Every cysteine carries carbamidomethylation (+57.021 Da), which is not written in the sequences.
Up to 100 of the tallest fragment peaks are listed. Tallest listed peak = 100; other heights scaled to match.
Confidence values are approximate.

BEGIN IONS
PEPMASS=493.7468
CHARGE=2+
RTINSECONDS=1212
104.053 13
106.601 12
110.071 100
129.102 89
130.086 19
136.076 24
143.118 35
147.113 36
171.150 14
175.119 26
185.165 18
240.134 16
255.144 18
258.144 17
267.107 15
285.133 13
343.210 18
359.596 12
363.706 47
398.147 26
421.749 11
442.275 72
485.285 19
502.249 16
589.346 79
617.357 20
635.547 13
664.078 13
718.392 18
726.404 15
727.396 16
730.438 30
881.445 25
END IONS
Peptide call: MEHFVAPR
Chance of being right: 0.98
Modified residues: none
Theoretical neutral mass: 985.4804 Da
Precursor mass error: -1.3 ppm
Cleavages seen: 5 of 7
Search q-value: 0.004
Stretches of unproven order: M1-E2, A6-P7
What each peak is: 104.053 = M immonium, 110.071 = H immonium, 175.119 = y1, 255.144 = y2-NH3, 267.107 = EH internal, 285.133 = HF internal, 343.210 = y3, 363.706 = y6^2, 398.147 = b3, 442.275 = y4, 589.346 = y5, 726.404 = y6

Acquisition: The sample: organism: Plasmodium falciparum. The enzyme used for digestion was trypsin. The data were collected using HCD fragmentation.